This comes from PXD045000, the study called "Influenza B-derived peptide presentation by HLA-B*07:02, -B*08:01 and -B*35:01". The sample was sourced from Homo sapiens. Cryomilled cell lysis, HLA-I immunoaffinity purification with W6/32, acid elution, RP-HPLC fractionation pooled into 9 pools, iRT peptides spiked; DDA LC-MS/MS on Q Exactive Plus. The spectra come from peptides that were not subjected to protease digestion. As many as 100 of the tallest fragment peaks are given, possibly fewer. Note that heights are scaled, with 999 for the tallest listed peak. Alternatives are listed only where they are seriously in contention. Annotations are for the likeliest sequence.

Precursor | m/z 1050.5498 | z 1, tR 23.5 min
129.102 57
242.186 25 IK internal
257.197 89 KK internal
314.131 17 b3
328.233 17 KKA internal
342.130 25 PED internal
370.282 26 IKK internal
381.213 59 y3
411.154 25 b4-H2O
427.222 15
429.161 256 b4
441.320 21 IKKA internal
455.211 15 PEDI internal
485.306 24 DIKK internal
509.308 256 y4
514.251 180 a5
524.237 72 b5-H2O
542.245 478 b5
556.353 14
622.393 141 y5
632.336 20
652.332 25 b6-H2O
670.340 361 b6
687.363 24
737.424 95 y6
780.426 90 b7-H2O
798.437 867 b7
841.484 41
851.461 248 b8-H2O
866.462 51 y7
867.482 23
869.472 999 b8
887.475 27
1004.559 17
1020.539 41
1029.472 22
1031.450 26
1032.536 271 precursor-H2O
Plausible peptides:
1. SPEDIKKAY, confident
Molecular formula: C47H75N11O16; Calculated monoisotopic mass: 1049.5393 Da; Error: +3.0 ppm; Share of listed intensity explained: 94%; Backbone bonds with an ion: 7 of 8